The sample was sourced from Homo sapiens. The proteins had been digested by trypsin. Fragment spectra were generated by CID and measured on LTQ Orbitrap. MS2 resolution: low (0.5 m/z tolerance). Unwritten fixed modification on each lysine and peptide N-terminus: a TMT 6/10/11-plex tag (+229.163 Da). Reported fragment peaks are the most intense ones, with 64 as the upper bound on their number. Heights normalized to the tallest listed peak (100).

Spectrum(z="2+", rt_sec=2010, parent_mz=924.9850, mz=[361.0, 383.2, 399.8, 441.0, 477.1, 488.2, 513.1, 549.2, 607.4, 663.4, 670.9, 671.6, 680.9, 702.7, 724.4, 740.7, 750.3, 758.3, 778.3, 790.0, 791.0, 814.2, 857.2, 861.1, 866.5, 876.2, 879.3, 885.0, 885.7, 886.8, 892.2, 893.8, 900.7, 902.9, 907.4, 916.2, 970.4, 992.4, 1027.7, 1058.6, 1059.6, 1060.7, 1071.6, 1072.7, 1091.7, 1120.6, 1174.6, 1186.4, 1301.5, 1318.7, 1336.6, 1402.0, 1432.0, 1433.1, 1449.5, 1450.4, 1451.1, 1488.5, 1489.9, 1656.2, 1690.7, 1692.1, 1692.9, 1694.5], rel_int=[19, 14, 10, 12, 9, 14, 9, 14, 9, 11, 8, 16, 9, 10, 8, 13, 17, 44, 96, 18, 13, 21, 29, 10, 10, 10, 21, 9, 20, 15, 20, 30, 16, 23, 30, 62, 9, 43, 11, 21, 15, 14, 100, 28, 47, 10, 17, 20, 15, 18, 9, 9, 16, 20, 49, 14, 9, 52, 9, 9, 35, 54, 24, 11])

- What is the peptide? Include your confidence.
  1. MSTNDTIVSGTLPQR (confidence 0.99)

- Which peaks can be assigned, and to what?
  {"b1": 361.0, "y3-NH3": 383.2, "y4": 513.1, "b3": 549.2, "b4": 663.4, "a5": 750.3, "y7": 758.3, "b5": 778.3, "y8": 857.2, "b6": 879.3, "prec-H2O++": 916.2, "y9": 970.4, "b7": 992.4, "y10": 1071.6, "y10 M+1": 1072.7, "b8": 1091.7, "y11": 1186.4, "b11": 1336.6, "b12": 1449.5, "b12 M+1": 1450.4, "y14": 1488.5}